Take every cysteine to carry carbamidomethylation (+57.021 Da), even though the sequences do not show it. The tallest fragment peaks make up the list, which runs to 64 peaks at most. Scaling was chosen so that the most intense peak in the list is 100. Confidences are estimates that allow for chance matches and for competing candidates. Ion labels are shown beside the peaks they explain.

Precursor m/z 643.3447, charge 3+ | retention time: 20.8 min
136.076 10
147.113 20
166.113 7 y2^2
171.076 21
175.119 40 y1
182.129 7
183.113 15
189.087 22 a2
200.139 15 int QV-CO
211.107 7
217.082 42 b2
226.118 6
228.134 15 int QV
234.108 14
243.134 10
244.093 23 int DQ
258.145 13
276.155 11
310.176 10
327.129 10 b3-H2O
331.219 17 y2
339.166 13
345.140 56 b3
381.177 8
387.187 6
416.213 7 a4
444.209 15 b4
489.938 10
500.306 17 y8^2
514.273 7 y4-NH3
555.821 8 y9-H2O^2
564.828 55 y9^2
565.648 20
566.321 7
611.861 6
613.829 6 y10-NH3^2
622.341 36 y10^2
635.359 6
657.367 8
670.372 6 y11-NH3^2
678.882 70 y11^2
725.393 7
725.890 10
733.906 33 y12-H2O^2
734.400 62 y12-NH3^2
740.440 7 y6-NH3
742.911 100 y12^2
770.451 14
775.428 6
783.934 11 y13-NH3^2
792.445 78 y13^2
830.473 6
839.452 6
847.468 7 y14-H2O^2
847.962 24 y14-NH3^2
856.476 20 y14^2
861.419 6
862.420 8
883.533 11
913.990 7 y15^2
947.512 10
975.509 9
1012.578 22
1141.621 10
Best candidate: TDQVQLDENKLIAERR (99%)
Modifications: none
Chemical formula: C80H138N26O29
Calculated mass: 1927.0123 Da
Precursor error: -0.0 ppm
Explained intensity: 70%
Protein's organism: Aliivibrio salmonicida
Measured neutral mass: 1927.012 Da
Stretches of unproven order: N9-E14

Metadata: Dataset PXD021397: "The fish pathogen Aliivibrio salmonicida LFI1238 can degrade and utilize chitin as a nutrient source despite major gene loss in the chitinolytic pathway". Source organism: Aliivibrio salmonicida LFI1238. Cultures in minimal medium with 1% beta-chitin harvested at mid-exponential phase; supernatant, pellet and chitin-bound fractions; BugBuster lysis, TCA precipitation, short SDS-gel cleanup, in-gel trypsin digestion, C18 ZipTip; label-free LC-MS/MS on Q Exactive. Sample details: strain: LFI1238; medium: minimal medium with 1% beta-chitin as sole carbon source; time: mid-exponential phase. The peptides result from digestion with trypsin. The spectra come from Q Exactive, and fragmentation was by HCD.